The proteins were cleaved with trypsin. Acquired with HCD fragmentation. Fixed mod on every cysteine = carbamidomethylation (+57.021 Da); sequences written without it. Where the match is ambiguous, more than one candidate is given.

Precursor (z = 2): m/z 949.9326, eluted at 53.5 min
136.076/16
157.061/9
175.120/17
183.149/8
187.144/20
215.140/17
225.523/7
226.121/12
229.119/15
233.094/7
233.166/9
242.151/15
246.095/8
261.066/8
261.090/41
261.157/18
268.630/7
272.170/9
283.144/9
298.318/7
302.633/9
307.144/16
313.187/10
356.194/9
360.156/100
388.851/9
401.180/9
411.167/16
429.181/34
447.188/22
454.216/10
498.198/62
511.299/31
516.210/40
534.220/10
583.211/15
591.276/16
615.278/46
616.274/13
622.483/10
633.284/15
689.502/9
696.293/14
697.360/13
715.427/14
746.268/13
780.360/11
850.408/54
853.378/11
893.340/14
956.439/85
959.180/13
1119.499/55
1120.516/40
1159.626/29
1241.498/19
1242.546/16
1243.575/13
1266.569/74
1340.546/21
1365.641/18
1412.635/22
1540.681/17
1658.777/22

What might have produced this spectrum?
(-17.03)-QFTSSVFYGSDADHINK
Match confidence: very strong, 99%

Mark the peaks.
y2 = 261.16, y4 = 511.30, y6 = 697.36, y9 = 956.44, y10 = 1119.50, y11 = 1266.57, y12 = 1365.64, b3 = 360.16, b4 = 447.19, b5 = 534.22, b6 = 633.28, b7 = 780.36, b4-18 = 429.18, b5-18 = 516.21, b6-18 = 615.28, immonium Y = 136.08

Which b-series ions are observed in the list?
b3, b4, b5, b6 and b7.

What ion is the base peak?
The peak at m/z 360.156 comes from b3, that is, the first 3 residues (QFT), charge 1+.

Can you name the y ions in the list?
y2, y4, y6, y9, y10, y11 and y12.